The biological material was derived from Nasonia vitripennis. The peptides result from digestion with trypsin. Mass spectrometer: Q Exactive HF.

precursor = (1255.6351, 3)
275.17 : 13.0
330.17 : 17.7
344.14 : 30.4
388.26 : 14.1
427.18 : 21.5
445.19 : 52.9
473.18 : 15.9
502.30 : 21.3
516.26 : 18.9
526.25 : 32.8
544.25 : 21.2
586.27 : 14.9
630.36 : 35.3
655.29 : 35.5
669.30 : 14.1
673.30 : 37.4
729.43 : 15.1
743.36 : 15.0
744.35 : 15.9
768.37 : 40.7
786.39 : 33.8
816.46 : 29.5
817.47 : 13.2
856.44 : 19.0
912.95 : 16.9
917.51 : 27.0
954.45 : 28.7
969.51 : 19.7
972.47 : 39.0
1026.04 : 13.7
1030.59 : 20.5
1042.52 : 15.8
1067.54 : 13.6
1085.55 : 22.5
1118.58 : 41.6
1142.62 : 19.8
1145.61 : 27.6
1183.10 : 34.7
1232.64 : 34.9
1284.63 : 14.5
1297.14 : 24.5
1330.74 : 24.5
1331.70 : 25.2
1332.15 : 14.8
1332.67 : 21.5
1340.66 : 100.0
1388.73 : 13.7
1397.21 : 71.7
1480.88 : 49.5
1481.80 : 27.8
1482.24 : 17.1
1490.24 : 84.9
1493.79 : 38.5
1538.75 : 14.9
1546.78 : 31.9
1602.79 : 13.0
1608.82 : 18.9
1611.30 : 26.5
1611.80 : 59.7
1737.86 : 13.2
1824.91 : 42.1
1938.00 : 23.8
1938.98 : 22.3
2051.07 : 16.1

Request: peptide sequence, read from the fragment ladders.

Charge 3+ and m/z 1255.6351 put the neutral mass of the precursor at 3763.883 Da.

y ions, from the C-terminus, starting at water plus a proton (19.018):
y2 275.17: +256.15 = a gap (could be K + Q, in either order)
y3 388.26: +113.09 = L/I
y4 502.30: +114.04 = N
y5 630.36: +128.06 = Q
y6 729.43: +99.07 = V
y7 816.46: +87.03 = S
y8 917.51: +101.05 = T
y9 1030.59: +113.08 = L/I
y10 1145.61: +115.02 = D
y12 1330.74: +185.13 = a gap (could be G + K, in either order)
y13 1493.79: +163.05 = Y
y14 1608.82: +115.03 = D
y15 1737.86: +129.04 = E
y16 1824.91: +87.05 = S
y17 1938.00: +113.09 = L/I
y18 2051.07: +113.07 = L/I
Gap between the last y ion and the whole peptide (MH+): 1713.82 = a gap of unknown composition

b ladder, starting at 1.007 for a proton, read from the N-terminus:
b? 330.17: +329.16 = a gap of unknown composition
b? 445.19: +115.02 = D
b? 544.25: +99.06 = V
b? 673.30: +129.05 = E
b? 786.39: +113.09 = L/I
b? 972.47: +186.08 = W
b? 1085.55: +113.08 = L/I

Between the cleavages of b 1085.55 and y 2051.07, by the precursor mass: 629.28 = a gap of unknown composition

These steps get as far as [329.16]DVELWL[629.28]LLSEDY[185.13]DLTSVQNL[256.15], leaving the gaps open. L is written for L/I.

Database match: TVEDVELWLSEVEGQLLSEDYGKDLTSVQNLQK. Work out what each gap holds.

The gap of 329.16 is TVE, calculated 329.159.
The gap of 629.28 is SEVEGQ, calculated 629.266.
The gap of 185.13 is GK, calculated 185.116.
The gap of 256.15 is QK, calculated 256.154.
Its calculated mass is 3763.868 Da, and the precursor gives 3763.883.

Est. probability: 99%
Peak annotations: 275.17 y_2 | 330.17 b_3 | 344.14 internal-VED | 388.26 y_3 | 427.18 b_4-H2O | 445.19 b_4 | 502.30 y_4 | 516.26 a_5 | 526.25 b_5-H2O | 544.25 b_5 | 630.36 y_5 | 655.29 b_6-H2O | 673.30 b_6 | 729.43 y_6 | 768.37 b_7-H2O | 786.39 b_7 | 816.46 y_7 | 912.95 y_16^2+ | 917.51 y_8 | 954.45 b_8-H2O | 969.51 y_17^2+ | 972.47 b_8 | 1026.04 y_18^2+ | 1030.59 y_9 | 1067.54 b_9-H2O | 1085.55 b_9 | 1118.58 y_20^2+ | 1145.61 y_10 | 1183.10 y_21^2+ | 1232.64 y_22^2+ | 1297.14 y_23^2+ | 1330.74 y_12 | 1332.15 y_24-NH3^2+ | 1340.66 y_24^2+ | 1397.21 y_25^2+ | 1490.24 y_26^2+ | 1493.79 y_13 | 1546.78 y_27^2+ | 1602.79 y_28-NH3^2+ | 1608.82 y_14 | 1611.30 y_28^2+ | 1611.80 y_28^2+ iso1 | 1737.86 y_15 | 1824.91 y_16 | 1938.00 y_17 | 2051.07 y_18